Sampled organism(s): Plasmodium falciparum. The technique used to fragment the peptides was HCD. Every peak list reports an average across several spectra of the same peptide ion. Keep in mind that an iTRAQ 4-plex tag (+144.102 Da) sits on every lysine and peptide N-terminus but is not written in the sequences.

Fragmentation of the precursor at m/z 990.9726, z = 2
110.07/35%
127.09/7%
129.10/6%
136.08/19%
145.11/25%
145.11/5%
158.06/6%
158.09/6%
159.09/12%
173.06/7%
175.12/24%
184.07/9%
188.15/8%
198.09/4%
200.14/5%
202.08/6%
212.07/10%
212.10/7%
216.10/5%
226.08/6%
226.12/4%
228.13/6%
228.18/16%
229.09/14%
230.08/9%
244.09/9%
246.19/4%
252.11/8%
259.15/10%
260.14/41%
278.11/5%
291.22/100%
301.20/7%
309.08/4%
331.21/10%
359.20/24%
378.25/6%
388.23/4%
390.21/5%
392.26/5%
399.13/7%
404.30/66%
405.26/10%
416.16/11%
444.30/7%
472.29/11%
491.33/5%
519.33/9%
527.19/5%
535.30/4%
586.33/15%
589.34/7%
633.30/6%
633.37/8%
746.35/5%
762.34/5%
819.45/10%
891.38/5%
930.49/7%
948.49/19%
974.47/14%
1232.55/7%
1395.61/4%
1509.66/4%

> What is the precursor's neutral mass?
In daltons, 1979.931, from (m/z − 1.00728) × 2.

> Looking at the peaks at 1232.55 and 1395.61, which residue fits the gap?
The difference is 163.06, which corresponds to tyrosine (Y), residue mass 163.06.

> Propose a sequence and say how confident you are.
DVLNYNNIEENEQSR (0.99)

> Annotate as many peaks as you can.
- b1+, 260.14
- cleaved tag, 145.11
- b2+, 359.20
- y1+, 175.12
- immonium Y, 136.08
- b4+, 586.33
- b3+, 472.29
- a2+, 331.21
- a3+, 444.30
- y10+, 1232.55
- y5+, 633.30
- y1-NH3+, 158.09
- y6+, 762.34
- y7+, 891.38
- y3+, 390.21
- y11+, 1395.61
- y12+, 1509.66

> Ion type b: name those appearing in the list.
b1, b2, b3 and b4.

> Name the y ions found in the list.
y1, y3, y5, y6, y7, y10, y11 and y12.